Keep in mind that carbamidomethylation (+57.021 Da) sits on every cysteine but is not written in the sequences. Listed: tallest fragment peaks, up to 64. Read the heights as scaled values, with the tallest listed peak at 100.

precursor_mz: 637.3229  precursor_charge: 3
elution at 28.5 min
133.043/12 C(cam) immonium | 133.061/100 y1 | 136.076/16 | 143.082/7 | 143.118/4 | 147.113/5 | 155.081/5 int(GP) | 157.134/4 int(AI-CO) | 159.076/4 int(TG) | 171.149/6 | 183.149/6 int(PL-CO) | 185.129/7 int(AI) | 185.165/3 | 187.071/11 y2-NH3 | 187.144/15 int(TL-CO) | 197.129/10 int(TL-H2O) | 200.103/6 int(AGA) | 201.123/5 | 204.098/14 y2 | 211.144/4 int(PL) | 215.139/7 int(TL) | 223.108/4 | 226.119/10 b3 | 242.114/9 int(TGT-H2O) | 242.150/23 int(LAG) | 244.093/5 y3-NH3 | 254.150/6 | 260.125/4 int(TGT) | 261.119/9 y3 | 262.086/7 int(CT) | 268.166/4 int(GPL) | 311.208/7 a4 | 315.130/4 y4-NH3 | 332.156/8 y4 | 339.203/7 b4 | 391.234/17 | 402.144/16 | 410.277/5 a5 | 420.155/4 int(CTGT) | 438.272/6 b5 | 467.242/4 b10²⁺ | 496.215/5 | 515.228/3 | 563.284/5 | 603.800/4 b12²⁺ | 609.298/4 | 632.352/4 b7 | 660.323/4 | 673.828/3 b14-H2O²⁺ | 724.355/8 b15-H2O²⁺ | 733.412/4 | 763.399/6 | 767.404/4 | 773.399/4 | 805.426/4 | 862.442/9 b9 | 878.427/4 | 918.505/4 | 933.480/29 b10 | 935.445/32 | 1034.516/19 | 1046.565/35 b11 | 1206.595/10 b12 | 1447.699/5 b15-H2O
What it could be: {"AGPLVGHTEAICTGTLAGAN": "99%"}
Modified residues: only the fixed ones | Elemental formula: C80H132N24O28S | From protein: FAD-dependent pyridine nucleotide-disulfide oxidoreductase (TEPIRE1_1469, F4LUX7) | Precursor neutral mass: 1908.947 Da | Cleavage: one end was not made by the enzyme

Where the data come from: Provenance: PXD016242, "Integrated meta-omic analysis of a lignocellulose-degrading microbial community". Protease used: trypsin. Acquisition: HCD on Q Exactive.